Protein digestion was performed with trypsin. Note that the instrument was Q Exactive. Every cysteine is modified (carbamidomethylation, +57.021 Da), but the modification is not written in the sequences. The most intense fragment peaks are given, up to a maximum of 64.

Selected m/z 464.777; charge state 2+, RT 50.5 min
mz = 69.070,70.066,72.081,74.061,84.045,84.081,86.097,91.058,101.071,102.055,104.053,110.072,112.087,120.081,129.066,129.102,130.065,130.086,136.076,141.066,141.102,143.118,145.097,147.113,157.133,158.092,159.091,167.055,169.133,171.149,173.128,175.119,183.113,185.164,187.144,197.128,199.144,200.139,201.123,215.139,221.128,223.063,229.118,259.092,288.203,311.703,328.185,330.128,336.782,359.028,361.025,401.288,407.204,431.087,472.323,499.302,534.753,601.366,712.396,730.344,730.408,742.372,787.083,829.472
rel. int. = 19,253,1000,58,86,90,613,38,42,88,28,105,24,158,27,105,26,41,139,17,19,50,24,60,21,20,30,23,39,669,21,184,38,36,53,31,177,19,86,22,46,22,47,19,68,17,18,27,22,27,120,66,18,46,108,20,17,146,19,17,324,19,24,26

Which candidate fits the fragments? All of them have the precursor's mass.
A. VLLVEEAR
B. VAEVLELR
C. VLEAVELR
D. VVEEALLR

Select D (VVEEALLR).

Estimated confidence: very strong
Annotation: 72.081 is immonium V, 84.045 is immonium E-H2O, 86.097 is immonium L/I, 102.055 is immonium E, 112.087 is immonium R-NH3, 158.092 is y1-NH3, 171.149 is a2, 175.119 is y1, 199.144 is b2, 201.123 is int VE-CO, 229.118 is int VE, 259.092 is int EE, 288.203 is y2, 328.185 is b3, 330.128 is int EEA, 401.288 is y3, 472.323 is y4, 601.366 is y5, 712.396 is y6-H2O, 730.408 is y6, 829.472 is y7